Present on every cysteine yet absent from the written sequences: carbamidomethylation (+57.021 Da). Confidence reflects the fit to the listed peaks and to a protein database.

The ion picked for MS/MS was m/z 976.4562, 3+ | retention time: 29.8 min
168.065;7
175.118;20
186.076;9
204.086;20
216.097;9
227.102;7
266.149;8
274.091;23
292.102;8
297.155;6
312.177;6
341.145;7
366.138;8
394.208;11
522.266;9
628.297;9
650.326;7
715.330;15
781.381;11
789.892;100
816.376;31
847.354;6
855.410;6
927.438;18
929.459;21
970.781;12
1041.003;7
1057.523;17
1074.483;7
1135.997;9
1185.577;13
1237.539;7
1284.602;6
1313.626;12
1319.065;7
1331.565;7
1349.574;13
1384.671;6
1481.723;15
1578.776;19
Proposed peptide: SGASGPENFQVGSMPPAQQQITSGQMHR
Estimated confidence: 99%
Alternatives: none
Modified residues: none | Elemental formula: C121H191N39O42S2 | Monoisotopic mass: 2926.3450 Da | Precursor mass error: +0.6 ppm | Explained intensity: 82% | Bond coverage: 17 of 27 | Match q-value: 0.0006 | Observed mass: 2926.347 Da | Order taken from the database: S1-A3, S4-G5, P6-F9, Q10-V11, G12-S13, G24-M26
Fragment annotation:
168.065;7 (?)
175.118;20 (y1)
186.076;9 (?)
204.086;20 (?)
216.097;9 (b3)
227.102;7 (PE internal)
266.149;8 (PPA internal)
274.091;23 (?)
292.102;8 (?)
297.155;6 (PAQ internal)
312.177;6 (y2)
341.145;7 (PEN internal)
366.138;8 (?)
394.208;11 (PPAQ internal)
522.266;9 (PPAQQ internal)
628.297;9 (y5)
650.326;7 (PPAQQQ internal)
715.330;15 (y6)
781.381;11 (y14-NH3^2)
789.892;100 (y14^2)
816.376;31 (y7)
847.354;6 (b9)
855.410;6 (y15^2)
927.438;18 (y17^2)
929.459;21 (y8)
970.781;12 (precursor-NH3^3)
1041.003;7 (y19^2)
1057.523;17 (y9)
1074.483;7 (b11)
1135.997;9 (?)
1185.577;13 (y10)
1237.539;7 (?)
1284.602;6 (y23^2)
1313.626;12 (y11)
1319.065;7 (?)
1331.565;7 (b14-H2O)
1349.574;13 (b14)
1384.671;6 (y12)
1481.723;15 (y13)
1578.776;19 (y14)

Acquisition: Peptides were produced with trypsin as the protease. MS/MS fragmentation: HCD.